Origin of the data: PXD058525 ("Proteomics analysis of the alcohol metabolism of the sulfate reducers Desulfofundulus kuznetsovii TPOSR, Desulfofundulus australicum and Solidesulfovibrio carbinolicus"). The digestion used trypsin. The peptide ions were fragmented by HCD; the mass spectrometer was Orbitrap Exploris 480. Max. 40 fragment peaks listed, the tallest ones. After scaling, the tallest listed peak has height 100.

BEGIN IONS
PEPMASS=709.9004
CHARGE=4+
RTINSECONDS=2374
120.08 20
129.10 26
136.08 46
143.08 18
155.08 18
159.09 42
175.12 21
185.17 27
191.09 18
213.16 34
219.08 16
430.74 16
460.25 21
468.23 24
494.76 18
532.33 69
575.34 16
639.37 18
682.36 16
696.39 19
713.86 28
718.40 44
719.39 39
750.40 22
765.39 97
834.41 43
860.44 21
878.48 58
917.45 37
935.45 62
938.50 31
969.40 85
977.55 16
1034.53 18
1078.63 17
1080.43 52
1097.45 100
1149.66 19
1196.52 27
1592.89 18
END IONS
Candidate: VLVLREPAEAAQLSDPGLVLGTFGEVR - 90%
Chemical formula: C127H210N34O39
Theoretical neutral mass: 2835.5494 Da
Mass error: +8.1 ppm
Bonds covered: 10 of 26
Neutral mass: 2835.572 Da
Fragment annotation: 120.08 (Imm-F), 175.12 (y1), 185.17 (a2), 213.16 (b2), 430.74 (y8-H2O++), 460.25 (y4), 575.34 (b11++), 639.37 (b12++), 765.39 (y7), 878.48 (y8), 977.55 (y9), 1078.63 (b10), 1149.66 (b11), 1592.89 (b15)